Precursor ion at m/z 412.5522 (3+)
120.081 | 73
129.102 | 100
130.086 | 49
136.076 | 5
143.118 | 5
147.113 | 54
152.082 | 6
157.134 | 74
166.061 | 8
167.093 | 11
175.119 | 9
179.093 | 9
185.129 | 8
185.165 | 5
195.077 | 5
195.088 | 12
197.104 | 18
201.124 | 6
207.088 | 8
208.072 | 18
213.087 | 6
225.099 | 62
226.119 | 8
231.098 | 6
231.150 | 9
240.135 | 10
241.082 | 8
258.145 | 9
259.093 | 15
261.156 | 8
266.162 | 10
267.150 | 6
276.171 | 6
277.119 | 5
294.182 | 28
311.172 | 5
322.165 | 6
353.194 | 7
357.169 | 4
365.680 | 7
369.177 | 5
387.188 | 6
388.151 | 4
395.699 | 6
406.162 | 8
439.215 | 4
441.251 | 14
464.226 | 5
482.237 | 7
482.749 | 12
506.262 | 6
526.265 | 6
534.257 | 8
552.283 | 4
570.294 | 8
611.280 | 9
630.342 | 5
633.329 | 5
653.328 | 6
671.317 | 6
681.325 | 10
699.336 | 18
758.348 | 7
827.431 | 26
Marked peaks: 120.081 (imm. F) | 129.102 (y1-H2O) | 130.086 (y1-NH3) | 147.113 (y1) | 157.134 (a2) | 185.129 (b2) | 197.104 (int. SH-CO) | 201.124 (int. LS) | 207.088 (int. SH-H2O) | 225.099 (int. SH) | 231.098 (int. EE-CO) | 240.135 (int. KE-H2O) | 241.082 (int. EE-H2O) | 258.145 (int. KE) | 259.093 (int. EE) | 266.162 (int. HK) | 276.171 (y2-H2O) | 277.119 (int. EF) | 294.182 (y2) | 353.194 (int. SHK) | 369.177 (int. KEE-H2O) | 387.188 (int. KEE) | 388.151 (int. EEF-H2O) | 406.162 (int. EEF) | 441.251 (y3) | 482.237 (int. SHKE) | 482.749 (y7^2+) | 526.265 (y8^2+) | 534.257 (int. KEEF) | 552.283 (y4-H2O) | 570.294 (y4) | 681.325 (y5-H2O) | 699.336 (y5) | 827.431 (y6)
Hits:
1. ALSHKEEFFK (99%)
Modified residues: none
Error: +0.1 ppm
Matched intensity: 77%
Protein match: Sugar isomerase, KpsF/GutQ family (kdsD, D5REE4)
Protein's organism: Fusobacterium nucleatum

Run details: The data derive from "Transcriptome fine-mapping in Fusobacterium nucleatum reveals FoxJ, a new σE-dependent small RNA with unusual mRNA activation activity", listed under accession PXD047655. organism=Fusobacterium nucleatum subsp. nucleatum ATCC 23726. Experimental condition: strain: ATCC 23726; material: cells; genome: NZ_CP028109.1. The protease here was trypsin. Note that the data were acquired on Orbitrap Fusion with HCD fragmentation.